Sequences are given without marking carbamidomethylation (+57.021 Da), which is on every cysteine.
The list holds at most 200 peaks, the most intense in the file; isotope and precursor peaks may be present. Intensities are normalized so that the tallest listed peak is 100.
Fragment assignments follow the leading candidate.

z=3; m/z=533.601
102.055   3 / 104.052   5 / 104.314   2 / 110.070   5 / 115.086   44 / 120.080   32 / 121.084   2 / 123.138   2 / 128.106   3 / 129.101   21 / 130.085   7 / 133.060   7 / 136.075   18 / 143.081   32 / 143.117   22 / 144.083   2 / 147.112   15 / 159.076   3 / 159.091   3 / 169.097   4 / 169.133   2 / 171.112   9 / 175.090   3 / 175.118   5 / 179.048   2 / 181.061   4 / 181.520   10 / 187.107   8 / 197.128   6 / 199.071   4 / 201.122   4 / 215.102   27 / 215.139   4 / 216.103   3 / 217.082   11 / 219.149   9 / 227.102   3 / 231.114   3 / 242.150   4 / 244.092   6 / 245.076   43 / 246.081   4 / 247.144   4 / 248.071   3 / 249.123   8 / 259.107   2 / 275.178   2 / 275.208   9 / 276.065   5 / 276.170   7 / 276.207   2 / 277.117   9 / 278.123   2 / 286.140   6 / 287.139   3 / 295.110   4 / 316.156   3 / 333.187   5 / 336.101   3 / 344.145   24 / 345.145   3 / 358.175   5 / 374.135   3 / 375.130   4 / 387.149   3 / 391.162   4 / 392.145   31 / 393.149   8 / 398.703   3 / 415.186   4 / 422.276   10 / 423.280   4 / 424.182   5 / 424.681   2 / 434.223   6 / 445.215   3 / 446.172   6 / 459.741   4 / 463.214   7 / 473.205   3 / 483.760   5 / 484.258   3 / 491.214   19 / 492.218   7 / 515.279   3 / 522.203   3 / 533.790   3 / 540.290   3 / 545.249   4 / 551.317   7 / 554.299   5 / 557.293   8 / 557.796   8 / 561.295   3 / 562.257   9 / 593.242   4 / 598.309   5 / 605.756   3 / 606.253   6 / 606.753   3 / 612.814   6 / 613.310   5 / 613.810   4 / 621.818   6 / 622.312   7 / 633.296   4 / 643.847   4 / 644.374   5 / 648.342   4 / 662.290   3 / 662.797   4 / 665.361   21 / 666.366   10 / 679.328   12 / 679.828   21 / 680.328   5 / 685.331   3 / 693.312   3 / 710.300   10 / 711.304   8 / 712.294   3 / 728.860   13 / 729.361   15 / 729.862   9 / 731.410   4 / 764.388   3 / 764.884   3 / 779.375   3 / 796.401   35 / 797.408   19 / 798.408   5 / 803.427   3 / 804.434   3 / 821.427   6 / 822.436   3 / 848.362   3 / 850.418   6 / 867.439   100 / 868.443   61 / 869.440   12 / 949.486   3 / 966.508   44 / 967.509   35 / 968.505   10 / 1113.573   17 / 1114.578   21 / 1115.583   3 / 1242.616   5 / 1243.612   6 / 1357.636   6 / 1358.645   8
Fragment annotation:
* 147.112 = y1
* 275.208 = y2
* 422.276 = y3
* 551.317 = y4
* 665.361 = y5
* 333.187 = y5^2
* 796.401 = y6
* 398.703 = y6^2
* 867.439 = y7
* 434.223 = y7^2
* 966.508 = y8
* 483.760 = y8^2
* 1113.573 = y9
* 557.293 = y9^2
* 1242.616 = y10
* 621.818 = y10^2
* 1357.636 = y11
* 679.328 = y11^2
* 728.860 = y12^2
* 764.388 = y13^2
* 143.081 = b2
* 242.150 = b3
* 633.296 = b6
* 129.101 = y1-H2O
* 130.085 = y1-NH3
* 648.342 = y5-NH3
* 779.375 = y6-NH3
* 850.418 = y7-NH3
* 949.486 = y8-NH3
* 612.814 = y10-H2O^2
* 115.086 = a2
* 143.117 = int AV-CO
* 171.112 = int AV
* 187.107 = int VD-CO
* 215.102 = int VD
* 217.082 = int DE-CO
* 219.149 = int FV-CO
* 244.092 = int NE
* 245.076 = int DE
* 247.144 = int FV
* 249.123 = int EF-CO
* 259.107 = int EF-H2O
* 276.170 = int FK
* 277.117 = int EF
* 286.140 = int AVD
* 344.145 = int VDE
* 374.135 = int DEF-H2O
* 391.162 = int NEF
* 392.145 = int DEF
* 415.186 = int AVDE
* 446.172 = int AMNE
* 491.214 = int VDEF
* 522.203 = int MNEF
* 102.055 = immonium E
* 104.052 = immonium M
* 120.080 = immonium F
* 121.084 = immonium F 13C
* 144.083 = b2 13C
* 216.103 = int VD 13C
* 246.081 = int DE 13C
* 278.123 = int EF 13C
* 345.145 = int VDE 13C
* 393.149 = int DEF 13C
* 423.280 = y3 13C
* 484.258 = y8^2 13C
* 492.218 = int VDEF 13C
* 557.796 = y9^2 13C
* 613.310 = y10-H2O^2 13C
* 613.810 = y10-H2O^2 13C2
* 666.366 = y5 13C
* 729.361 = y12^2 13C
* 729.862 = y12^2 13C2
* 764.884 = y13^2 13C
* 797.408 = y6 13C
* 798.408 = y6 13C2
* 868.443 = y7 13C
* 869.440 = y7 13C2
* 967.509 = y8 13C
* 968.505 = y8 13C2
* 1114.578 = y9 13C
* 1115.583 = y9 13C2
* 1243.612 = y10 13C
* 1358.645 = y11 13C
Likeliest peptide: AAVDEFVAMNEFKK [0.99]
PTMs: none
Calculated monoisotopic mass: 1597.7810 Da
Backbone bonds with an ion: 13 of 13
Source protein: ATP synthase subunit alpha (TGRH88_034710, A0A7J6K5K9)
Location: 551-564

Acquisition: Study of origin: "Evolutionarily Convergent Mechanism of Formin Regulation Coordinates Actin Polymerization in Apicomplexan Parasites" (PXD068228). Sample from Toxoplasma gondii ME49. Conditions of this sample: strain: ME49; extract: in-gel tryptic digest. The proteins had been digested by trypsin. The data come from Orbitrap Eclipse.